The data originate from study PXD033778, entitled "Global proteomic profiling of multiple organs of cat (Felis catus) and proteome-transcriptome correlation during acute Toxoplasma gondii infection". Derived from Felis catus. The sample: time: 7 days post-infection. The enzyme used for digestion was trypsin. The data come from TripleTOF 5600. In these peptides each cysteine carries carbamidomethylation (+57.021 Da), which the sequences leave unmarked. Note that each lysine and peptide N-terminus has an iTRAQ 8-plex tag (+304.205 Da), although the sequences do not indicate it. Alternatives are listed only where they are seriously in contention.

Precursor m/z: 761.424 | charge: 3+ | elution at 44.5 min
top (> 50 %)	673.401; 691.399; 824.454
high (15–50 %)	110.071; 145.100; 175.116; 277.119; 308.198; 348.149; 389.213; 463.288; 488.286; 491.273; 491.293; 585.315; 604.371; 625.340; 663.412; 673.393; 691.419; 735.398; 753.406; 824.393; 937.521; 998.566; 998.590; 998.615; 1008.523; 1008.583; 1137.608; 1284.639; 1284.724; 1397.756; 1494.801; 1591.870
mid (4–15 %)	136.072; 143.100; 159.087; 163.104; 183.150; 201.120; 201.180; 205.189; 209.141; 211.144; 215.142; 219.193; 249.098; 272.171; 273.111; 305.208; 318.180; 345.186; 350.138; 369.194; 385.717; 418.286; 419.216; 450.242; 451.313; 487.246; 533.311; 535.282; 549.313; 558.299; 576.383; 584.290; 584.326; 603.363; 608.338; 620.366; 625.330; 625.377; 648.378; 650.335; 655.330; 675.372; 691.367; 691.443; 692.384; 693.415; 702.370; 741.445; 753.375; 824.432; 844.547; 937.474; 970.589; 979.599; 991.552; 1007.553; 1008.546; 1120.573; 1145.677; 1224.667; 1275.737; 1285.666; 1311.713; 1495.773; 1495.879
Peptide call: WLSPPLFEALAQHVVDR, 0.99
Mods: only the fixed ones
Formula: C100[13C]7H164N27[15N]O27
Explained intensity: 40%
Bond coverage: 15 of 16
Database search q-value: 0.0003
Protein: FAST kinase domain-containing protein 4 (TBRG4, A0ABI7XE59)
Residues the ladder does not order: V15-D16
Fragment annotation:
110.071,imm. H
175.116,y1
308.198,PPL internal
389.213,y3
450.242,LAQH internal
463.288,a1
488.286,y4
491.293,b1
576.383,a2
604.371,b2
625.340,y5
663.412,a3
673.401,b3-H2O
691.399,b3
735.398,y6-H2O
753.406,y6
824.432,y7
937.521,y8
998.590,b6
1008.546,y9
1120.573,y10-NH3
1137.608,y10
1145.677,b7
1397.756,y12
1494.801,y13
1591.870,y14